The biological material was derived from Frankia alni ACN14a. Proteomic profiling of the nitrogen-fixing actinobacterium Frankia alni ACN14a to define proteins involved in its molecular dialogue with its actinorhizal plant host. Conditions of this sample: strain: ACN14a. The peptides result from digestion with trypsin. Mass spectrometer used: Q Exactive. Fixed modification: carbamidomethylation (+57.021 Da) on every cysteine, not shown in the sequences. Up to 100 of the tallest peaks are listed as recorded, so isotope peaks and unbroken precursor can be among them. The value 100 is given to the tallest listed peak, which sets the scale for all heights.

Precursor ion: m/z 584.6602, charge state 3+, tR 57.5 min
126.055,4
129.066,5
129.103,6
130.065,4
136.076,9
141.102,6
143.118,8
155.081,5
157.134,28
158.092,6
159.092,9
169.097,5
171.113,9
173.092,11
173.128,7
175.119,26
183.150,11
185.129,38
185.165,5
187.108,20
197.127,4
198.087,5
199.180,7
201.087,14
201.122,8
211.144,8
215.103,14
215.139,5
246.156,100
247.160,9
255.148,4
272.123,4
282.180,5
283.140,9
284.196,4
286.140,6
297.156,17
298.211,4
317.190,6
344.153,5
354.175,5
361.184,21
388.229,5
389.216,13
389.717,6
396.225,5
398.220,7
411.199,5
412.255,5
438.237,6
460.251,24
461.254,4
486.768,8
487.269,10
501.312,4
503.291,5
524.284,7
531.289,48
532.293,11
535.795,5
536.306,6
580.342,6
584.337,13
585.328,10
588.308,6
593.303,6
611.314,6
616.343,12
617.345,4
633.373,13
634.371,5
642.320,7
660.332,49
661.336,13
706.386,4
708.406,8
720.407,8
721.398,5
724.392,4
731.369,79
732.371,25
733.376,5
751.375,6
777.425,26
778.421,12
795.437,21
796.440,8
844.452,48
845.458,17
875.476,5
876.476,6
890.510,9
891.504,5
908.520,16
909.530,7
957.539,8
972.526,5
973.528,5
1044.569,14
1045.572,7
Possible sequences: {"LALGGPAQSLLAEAVDAR": 0.99}
Molecular formula: C76H130N22O25
Mass error: +0.6 ppm
Intensity explained: 72%
Bonds covered: 14 of 17
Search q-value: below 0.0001
Protein's organism: Frankia alni
Order not shown by the fragments: L1-A2, P6-A7
Peak assignments: internal PA-CO at 141.102 | internal LG-CO at 143.118 | internal GP at 155.081 | a2 at 157.134 | y1-NH3 at 158.092 | internal PA at 169.097 | internal LG at 171.113 | internal AE-CO at 173.092 | internal SL-CO at 173.128 | y1 at 175.119 | b2 at 185.129 | internal VD-CO at 187.108 | internal AE at 201.087 | internal SL at 201.122 | internal VD at 215.103 | y2 at 246.156 | y2 iso1 at 247.160 | internal AEA at 272.123 | internal GGPA at 283.140 | internal AVD at 286.140 | internal PAQ at 297.156 | b3 at 298.211 | y3-NH3 at 344.153 | internal GPAQ at 354.175 | y3 at 361.184 | b5 at 412.255 | y4 at 460.251 | y4 iso1 at 461.254 | y5 at 531.289 | y5 iso1 at 532.293 | b7 at 580.342 | y6-H2O at 642.320 | y6 at 660.332 | y6 iso1 at 661.336 | b8 at 708.406 | y7 at 731.369 | y7 iso1 at 732.371 | y7 iso2 at 733.376 | b9-H2O at 777.425 | b9 at 795.437 | b9 iso1 at 796.440 | y8 at 844.452 | y8 iso1 at 845.458 | b10-H2O at 890.510 | b10 at 908.520 | b10 iso1 at 909.530 | y9 at 957.539 | y10 at 1044.569 | y10 iso1 at 1045.572